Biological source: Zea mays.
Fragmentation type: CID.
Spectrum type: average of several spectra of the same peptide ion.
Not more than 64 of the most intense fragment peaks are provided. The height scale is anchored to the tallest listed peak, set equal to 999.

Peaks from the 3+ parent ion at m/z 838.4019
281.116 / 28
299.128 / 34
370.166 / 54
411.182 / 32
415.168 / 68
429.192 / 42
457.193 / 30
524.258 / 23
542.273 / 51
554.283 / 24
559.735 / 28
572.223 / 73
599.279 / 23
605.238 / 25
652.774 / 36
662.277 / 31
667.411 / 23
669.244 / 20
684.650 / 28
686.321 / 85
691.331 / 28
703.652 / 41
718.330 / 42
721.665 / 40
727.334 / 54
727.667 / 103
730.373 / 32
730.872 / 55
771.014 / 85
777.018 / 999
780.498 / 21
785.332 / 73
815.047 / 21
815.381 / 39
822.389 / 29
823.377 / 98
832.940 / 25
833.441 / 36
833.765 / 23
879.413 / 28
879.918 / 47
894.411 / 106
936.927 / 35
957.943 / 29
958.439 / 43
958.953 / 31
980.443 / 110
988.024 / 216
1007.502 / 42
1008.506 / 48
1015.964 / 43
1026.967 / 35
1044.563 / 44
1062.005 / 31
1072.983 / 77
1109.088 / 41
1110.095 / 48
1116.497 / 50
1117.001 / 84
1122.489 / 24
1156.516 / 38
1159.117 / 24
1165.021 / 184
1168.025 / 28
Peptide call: AIPSNASDNVYC(+57.02)TLLAHSAIHGAM (0.99)
Elemental formula: C107H169N31O35S2; Calculated mass: 2512.1839 Da
Marked peaks:
int(PSN-18) 281.116
int(PSN) 299.128
int(PSNA) 370.166
y4 415.168
int(PSNAS) 457.193
b6 554.283
int(PSNASD) 572.223
y7 686.321
y13^2 691.331
y22^3 777.018
y15^2 822.389
y8 823.377
y16^2 879.413
y16^2+i 879.918
y9 894.411
y17^2 936.927
b18^2 957.943
b18^2+i 958.439
b18^2+2i 958.953
y18^2 980.443
y10 1007.502
y10+i 1008.506
y19^2 1015.964
y20^2 1072.983
y21^2 1116.497
y21^2+i 1117.001
y22-17^2 1156.516
y22^2 1165.021